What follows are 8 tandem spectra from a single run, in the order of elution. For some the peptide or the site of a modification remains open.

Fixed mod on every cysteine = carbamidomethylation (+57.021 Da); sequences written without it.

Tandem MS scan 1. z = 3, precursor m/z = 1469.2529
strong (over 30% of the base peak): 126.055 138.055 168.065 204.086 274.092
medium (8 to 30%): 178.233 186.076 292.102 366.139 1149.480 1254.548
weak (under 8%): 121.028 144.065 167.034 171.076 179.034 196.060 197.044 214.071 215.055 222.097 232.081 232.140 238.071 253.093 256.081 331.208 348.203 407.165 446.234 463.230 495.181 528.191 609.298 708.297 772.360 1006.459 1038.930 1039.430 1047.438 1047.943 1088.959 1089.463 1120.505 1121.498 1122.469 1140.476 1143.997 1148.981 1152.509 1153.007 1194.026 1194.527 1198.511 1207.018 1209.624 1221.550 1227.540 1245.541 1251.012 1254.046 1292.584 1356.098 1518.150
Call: LPHDCFQNATNSFYYDVGR with an N-glycan of about 2102 Da, composition not settled
Probability: 0.90
Other possibilities: nothing close
Ions assigned: y2+ (232.140); y3+ (331.208); y4+ (446.234); y5+ (609.298); y6+ (772.360); y8+ (1006.459); y9+ (1120.505); y10+ (1221.550); y11+ (1292.584); y17++ (1047.438); b3+ (348.203); b4+ (463.230); y17-NH3++ (1038.930); oxonium HexNAc fragment (138.055); oxonium HexNAc fragment (144.065); oxonium HexNAc-2H2O (168.065); oxonium HexNAc-H2O (186.076); oxonium HexNAc (204.086); oxonium HexHexNAc (366.139); oxonium Hex2HexNAc (528.191); Y0++ (1152.509); Y1++ (1254.046); internal HD (253.093); y17-NH3++ M+1 (1039.430); y17++ M+1 (1047.943); Y0++ M+1 (1153.007); Y1++ M+1 (1254.548)

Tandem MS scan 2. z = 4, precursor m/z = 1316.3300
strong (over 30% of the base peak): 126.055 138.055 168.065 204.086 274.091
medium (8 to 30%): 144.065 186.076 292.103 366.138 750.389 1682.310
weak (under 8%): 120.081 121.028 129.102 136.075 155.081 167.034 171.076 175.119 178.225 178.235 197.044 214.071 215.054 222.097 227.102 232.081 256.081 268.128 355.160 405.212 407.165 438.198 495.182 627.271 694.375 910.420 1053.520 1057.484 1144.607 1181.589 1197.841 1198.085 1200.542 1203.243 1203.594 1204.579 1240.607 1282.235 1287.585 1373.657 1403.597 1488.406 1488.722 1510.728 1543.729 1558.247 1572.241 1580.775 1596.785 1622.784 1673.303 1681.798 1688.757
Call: unassigned

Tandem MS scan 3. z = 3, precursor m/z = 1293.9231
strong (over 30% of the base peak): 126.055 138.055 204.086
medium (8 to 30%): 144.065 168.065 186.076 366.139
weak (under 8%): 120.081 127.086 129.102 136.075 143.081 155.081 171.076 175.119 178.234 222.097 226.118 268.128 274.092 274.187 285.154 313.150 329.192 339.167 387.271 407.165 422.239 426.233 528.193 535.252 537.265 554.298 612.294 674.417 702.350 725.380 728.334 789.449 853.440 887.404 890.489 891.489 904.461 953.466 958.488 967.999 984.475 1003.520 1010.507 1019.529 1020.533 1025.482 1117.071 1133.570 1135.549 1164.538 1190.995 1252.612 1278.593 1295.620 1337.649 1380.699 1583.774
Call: no confident match

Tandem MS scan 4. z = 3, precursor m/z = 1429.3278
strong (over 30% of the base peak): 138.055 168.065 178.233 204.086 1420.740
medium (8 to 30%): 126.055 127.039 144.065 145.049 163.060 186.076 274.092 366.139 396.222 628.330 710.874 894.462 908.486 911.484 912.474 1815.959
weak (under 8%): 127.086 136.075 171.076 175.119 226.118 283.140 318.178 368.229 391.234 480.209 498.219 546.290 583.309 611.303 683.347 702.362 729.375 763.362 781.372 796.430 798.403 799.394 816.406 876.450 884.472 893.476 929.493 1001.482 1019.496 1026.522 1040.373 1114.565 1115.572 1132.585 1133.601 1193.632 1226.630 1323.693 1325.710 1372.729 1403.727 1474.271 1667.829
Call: IADTN[+1540.5285]ITSIPQGLPPSLTELHLDGNK isolated at M+1
Probability: 0.90
Other possibilities: nothing close
Monoisotopic mass: 4283.9677 Da; Backbone bonds with an ion: 12 of 25
Ions assigned: y3+ (318.178); y5+ (546.290); y6+ (683.347); y7+ (796.430); y9+ (1026.522); y11+ (1226.630); y12+ (1323.693); y13+ (1420.740); y13++ (710.874); y17+ (1815.959); y17++ (908.486); b6+ (628.330); b7+ (729.375); b8+ (816.406); b9+ (929.493); y13-NH3++ (702.362); b5-NH3+ (498.219); b6-NH3+ (611.303); b8-H2O+ (798.403); b9-H2O+ (911.484); b9-NH3+ (912.474); oxonium HexNAc fragment (138.055); oxonium HexNAc fragment (144.065); oxonium HexNAc-2H2O (168.065); oxonium HexNAc-H2O (186.076); oxonium HexNAc (204.086); oxonium HexHexNAc (366.139); Y0++ (1372.729); Y1++ (1474.271); internal PQ (226.118); internal PQG (283.140); internal IPQG (396.222)

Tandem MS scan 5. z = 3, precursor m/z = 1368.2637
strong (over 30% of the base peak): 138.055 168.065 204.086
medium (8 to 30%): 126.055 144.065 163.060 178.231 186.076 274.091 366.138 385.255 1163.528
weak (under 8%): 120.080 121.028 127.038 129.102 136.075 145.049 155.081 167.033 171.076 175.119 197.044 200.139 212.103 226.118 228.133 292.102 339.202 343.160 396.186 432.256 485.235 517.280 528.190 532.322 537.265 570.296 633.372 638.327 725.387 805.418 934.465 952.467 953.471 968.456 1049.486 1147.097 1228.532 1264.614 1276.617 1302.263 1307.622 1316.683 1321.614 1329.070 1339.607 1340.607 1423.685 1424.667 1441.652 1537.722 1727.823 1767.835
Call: no peptide assigned

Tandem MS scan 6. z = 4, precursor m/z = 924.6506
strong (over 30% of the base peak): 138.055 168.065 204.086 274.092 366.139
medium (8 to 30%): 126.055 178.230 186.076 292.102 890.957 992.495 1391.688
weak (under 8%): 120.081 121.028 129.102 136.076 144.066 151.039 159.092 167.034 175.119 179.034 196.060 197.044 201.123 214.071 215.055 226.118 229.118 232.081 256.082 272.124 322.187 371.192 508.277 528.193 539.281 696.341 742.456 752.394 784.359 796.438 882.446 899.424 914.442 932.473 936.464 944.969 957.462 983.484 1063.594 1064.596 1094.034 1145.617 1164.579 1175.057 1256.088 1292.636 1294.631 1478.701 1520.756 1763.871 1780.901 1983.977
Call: DLQSLEDILHQVEN[+1913.6770]K isolated at M+1
Probability: 0.90
Other possibilities: nothing close
Monoisotopic mass: 3693.5773 Da; Backbone bonds with an ion: 5 of 14
Ions assigned: b2+ (229.118); b8+ (914.442); b10+ (1164.579); b11+ (1292.636); b13+ (1520.756); y1-H2O+ (129.102); b5-H2O+ (539.281); a2+ (201.123); oxonium HexNAc fragment (138.055); oxonium HexNAc fragment (144.066); oxonium HexNAc-2H2O (168.065); oxonium HexNAc-H2O (186.076); oxonium HexNAc (204.086); oxonium NeuAc-H2O (274.092); oxonium NeuAc (292.102); oxonium HexHexNAc (366.139); oxonium Hex2HexNAc (528.193); Y0++ (890.957); Y1++ (992.495); Y2++ (1094.034); Y3++ (1175.057); Y4++ (1256.088); Y0+ (1780.901); Y1+ (1983.977)

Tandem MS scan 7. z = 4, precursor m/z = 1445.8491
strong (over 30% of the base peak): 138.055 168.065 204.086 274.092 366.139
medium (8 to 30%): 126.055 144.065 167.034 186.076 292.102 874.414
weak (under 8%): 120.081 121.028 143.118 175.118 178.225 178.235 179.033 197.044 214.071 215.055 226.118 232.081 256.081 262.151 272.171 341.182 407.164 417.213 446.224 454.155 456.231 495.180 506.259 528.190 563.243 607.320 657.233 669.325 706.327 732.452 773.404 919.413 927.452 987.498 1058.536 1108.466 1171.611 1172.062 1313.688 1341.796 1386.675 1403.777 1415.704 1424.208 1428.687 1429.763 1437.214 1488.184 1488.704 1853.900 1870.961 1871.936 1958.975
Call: N[+3007.0580]ISDGFDGIPDNVDAALALPAHSYSGR isolated at M+1
Probability: 0.90
Other possibilities: nothing close
Monoisotopic mass: 5778.3731 Da; Backbone bonds with an ion: 9 of 26
Ions assigned: y1+ (175.118); y6+ (706.327); y8+ (874.414); y9+ (987.498); y10+ (1058.536); y11+ (1171.611); y13+ (1313.688); y18+ (1853.900); y18++ (927.452); y23++ (1172.062); b9+ (919.413); oxonium HexNAc fragment (138.055); oxonium HexNAc fragment (144.065); oxonium HexNAc-2H2O (168.065); oxonium HexNAc-H2O (186.076); oxonium HexNAc (204.086); oxonium NeuAc-H2O (274.092); oxonium NeuAc (292.102); oxonium HexHexNAc (366.139); oxonium Hex2HexNAc (528.190); oxonium HexHexNAcNeuAc (657.233); Y0++ (1386.675); Y1++ (1488.184); imm(F) (120.081)

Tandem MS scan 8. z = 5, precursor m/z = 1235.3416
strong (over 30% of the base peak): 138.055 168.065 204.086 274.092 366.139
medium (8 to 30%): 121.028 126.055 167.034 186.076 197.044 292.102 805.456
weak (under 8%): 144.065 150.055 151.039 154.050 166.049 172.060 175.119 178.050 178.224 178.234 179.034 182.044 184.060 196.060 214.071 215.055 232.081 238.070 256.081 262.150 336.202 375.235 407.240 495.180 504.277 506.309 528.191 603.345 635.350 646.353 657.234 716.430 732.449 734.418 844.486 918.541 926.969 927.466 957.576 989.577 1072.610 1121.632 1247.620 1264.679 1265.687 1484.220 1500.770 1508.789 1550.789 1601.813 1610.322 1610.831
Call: VVHAVEVALATFNAESNGSYLQLVEISR, glycosylated (about 3156 Da of glycan, composition uncertain)
Probability: 0.90
Other possibilities: nothing close
Ions assigned: y1+ (175.119); y2+ (262.150); y3+ (375.235); y4+ (504.277); y5+ (603.345); y6+ (716.430); y7+ (844.486); y8+ (957.576); y11+ (1264.679); b3+ (336.202); b4+ (407.240); b5+ (506.309); b6+ (635.350); b7+ (734.418); b8+ (805.456); b9+ (918.541); b10+ (989.577); y23-NH3++ (1247.620); b11-H2O+ (1072.610); oxonium HexNAc fragment (138.055); oxonium HexNAc fragment (144.065); oxonium HexNAc-2H2O (168.065); oxonium HexNAc-H2O (186.076); oxonium HexNAc (204.086); oxonium HexHexNAc (366.139); oxonium Hex2HexNAc (528.191); Y0++ (1508.789); Y1++ (1610.322); y11+ M+1 (1265.687); Y1++ M+1 (1610.831)

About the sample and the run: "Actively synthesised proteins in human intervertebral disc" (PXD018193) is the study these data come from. This one is from Homo sapiens. The study examines newly synthesised proteins in human intervertebral disc tissue to compare young (scoliosis surgery) and aged degenerated discs. Nucleus pulposus and annulus fibrosus explants were cultured ex vivo with heavy arginine and lysine so that only newly made proteins carry the label. Experimental condition: material: annulus fibrosus; treatment: ex vivo explant culture with heavy arginine and lysine in hypoxia (1% oxygen); time: 7 days; medium: arginine- and lysine-free alpha-MEM with 10% dialysed FBS, Arg6 and Lys4. Peptides were produced with trypsin as the protease. Instrument: Orbitrap Fusion Lumos; fragmentation: HCD.